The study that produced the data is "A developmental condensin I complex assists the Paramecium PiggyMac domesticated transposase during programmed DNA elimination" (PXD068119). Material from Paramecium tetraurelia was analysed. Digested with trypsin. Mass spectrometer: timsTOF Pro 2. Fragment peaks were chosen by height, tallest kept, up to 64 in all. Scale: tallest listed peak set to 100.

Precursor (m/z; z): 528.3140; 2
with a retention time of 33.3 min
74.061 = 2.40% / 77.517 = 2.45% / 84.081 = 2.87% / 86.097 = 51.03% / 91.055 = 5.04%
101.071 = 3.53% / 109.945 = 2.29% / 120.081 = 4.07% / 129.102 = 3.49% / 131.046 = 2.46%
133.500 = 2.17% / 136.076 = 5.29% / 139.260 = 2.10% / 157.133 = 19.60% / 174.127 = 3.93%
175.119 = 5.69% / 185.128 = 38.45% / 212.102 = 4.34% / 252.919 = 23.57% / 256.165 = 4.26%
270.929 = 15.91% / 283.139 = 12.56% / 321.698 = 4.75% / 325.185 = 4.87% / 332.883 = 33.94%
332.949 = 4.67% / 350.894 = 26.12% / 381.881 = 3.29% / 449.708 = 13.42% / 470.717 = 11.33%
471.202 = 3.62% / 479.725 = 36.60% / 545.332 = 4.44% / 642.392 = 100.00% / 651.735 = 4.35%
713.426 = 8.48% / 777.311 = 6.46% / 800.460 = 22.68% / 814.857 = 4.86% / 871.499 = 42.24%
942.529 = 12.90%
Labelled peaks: 175.119 y1 +R; 545.332 y5; 642.392 y6 +P; 321.698 y6++; 713.426 y7 +A; 800.460 y8 +S; 871.499 y9 +A; 942.529 y10 +A; 185.128 b2 +IA; 256.165 b3 +A; 325.185 b4-H2O; 157.133 a2; 74.061 imm(T); 86.097 imm(L/I)
Leading candidate: IAASAPGTVLR
ID confidence: 0.99
Other candidates: nothing close
Modified residues: none
Elemental formula: C46H82N14O14
Monoisotopic mass: 1054.6135 Da
Precursor mass error: -0.0 ppm
Bonds covered: 7 of 10
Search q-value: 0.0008
Stretches of unproven order: G7-L10